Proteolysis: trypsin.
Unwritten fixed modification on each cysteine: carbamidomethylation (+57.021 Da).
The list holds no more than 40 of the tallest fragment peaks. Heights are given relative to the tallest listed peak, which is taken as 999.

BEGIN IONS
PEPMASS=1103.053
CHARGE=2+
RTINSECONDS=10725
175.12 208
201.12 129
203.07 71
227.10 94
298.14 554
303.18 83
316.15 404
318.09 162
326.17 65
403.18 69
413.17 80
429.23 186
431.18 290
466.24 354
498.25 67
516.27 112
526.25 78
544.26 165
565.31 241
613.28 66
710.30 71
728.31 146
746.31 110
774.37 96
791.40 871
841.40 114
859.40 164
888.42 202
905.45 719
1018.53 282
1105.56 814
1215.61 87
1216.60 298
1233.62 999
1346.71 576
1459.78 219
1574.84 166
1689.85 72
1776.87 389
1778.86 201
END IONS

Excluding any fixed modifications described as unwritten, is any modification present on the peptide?
No modification to report.

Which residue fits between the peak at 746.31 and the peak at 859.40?
The gap is 113.09, which matches leucine or isoleucine (L/I), residue mass 113.08.

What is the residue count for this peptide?
Residues: 19.

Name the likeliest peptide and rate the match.
DSLISDDLIQSINPEVYQR
Certainty: 0.99

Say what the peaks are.
175.12: y1, 303.18: y2, 466.24: y3, 565.31: y4, 791.40: y6, 905.45: y7, 1018.53: y8, 1105.56: y9, 1233.62: y10, 1346.71: y11, 1459.78: y12, 1689.85: y14, 1776.87: y15, 203.07: b2, 316.15: b3, 429.23: b4, 516.27: b5, 746.31: b7, 859.40: b8, 774.37: y6-NH3, 888.42: y7-NH3, 1215.61: y10-H2O, 1216.60: y10-NH3, 298.14: b3-H2O, 498.25: b5-H2O, 613.28: b6-H2O, 728.31: b7-H2O, 841.40: b8-H2O, 201.12: internal SL, 227.10: internal PE, 318.09: internal SDD, 326.17: internal PEV, 431.18: internal ISDD

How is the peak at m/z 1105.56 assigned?
m/z: 1105.56 | Ion: y9 | Description: the last 9 residues (SINPEVYQR), charge 1+

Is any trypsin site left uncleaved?
It has none.

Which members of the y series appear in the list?
y1, y2, y3, y4, y6, y7, y8, y9, y10, y11, y12, y14 and y15.